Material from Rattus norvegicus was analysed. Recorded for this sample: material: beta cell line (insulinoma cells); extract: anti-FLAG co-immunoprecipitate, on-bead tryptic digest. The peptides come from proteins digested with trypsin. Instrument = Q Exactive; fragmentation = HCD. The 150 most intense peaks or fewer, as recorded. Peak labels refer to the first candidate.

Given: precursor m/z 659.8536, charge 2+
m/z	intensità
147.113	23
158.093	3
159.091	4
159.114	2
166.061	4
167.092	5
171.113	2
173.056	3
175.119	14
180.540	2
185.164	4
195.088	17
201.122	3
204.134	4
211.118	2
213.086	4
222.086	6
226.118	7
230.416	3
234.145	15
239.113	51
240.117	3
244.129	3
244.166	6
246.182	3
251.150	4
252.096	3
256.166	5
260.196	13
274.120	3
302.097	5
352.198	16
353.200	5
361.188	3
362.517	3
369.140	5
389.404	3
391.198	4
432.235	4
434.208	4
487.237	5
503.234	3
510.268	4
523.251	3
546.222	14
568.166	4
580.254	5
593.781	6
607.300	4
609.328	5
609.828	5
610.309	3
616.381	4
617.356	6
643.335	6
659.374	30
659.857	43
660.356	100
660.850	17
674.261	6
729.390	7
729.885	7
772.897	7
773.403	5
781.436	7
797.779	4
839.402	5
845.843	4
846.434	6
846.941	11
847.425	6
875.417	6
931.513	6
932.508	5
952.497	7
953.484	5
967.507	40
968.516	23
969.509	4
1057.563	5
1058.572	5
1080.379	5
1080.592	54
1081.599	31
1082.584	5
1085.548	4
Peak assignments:
147.113	y1+ +K
234.145	y2+ +S
967.507	y9+
1080.592	y10+ +L
609.328	y11++ +H
239.113	b2+ +TH
352.198	b3+ +L
875.417	b8+
211.118	a2+
847.425	a8+
171.113	internal LG
201.122	internal LS
251.150	internal HL
240.117	b2+ isotope
353.200	b3+ isotope
609.828	y11++ isotope
968.516	y9+ isotope
1081.599	y10+ isotope
Putative peptide: THLGETLTPLSK plus a sodium ion in place of a proton (+21.982 Da), site not determined (probable)